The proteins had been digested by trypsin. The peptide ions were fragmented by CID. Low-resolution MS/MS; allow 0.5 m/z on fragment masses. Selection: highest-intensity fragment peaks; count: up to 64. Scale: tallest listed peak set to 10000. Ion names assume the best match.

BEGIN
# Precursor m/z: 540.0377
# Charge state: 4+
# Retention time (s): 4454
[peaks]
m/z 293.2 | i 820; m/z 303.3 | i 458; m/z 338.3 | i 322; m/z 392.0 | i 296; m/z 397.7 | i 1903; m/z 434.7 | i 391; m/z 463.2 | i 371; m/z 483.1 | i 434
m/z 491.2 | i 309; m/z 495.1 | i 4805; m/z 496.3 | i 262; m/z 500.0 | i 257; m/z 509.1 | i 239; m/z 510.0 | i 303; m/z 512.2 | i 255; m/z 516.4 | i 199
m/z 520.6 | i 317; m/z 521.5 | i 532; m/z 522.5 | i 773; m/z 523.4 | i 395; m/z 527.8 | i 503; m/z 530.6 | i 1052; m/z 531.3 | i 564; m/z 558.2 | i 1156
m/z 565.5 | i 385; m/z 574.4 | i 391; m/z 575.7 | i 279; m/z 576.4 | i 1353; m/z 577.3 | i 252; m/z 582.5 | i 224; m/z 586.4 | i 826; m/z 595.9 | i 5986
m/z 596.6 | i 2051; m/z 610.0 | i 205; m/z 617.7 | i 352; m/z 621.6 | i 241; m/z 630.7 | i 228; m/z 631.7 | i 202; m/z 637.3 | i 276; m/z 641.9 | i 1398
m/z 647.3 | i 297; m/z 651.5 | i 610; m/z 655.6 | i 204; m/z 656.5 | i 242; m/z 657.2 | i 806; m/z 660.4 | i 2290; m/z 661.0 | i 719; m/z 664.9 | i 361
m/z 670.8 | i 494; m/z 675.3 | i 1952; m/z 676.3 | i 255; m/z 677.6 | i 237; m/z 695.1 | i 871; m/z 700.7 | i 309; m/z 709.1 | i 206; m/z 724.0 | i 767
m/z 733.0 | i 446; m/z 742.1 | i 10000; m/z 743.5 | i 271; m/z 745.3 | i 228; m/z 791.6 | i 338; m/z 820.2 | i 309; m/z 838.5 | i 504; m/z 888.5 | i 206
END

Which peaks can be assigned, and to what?
y2 +KR	303.3
y10²⁺	595.9
y10³⁺	397.7
y11²⁺ +E	660.4
y12²⁺ +Y	742.1
y12³⁺	495.1
y16³⁺	641.9
b4	463.2
b5 +L	576.4
b7 +VY	838.5
b5-H2O	558.2
b6-H2O	657.2
b6 or b12²⁺	675.3
b5+i	577.3

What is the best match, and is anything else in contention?
FSLDLVYEPTAIFKDDKR
Confidence in the match: very high, 99%

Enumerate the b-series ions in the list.
b4, b5 and b7.

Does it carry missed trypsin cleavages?
The missed-cleavage count is 2, with no cut after K14 and K17.

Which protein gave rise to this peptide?
SH3 domain-containing protein (A0A8W8NMK0), residues 128 to 145; it is shared, with other genes numbering 3.

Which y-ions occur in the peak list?
y2, y10, y11, y12 and y16.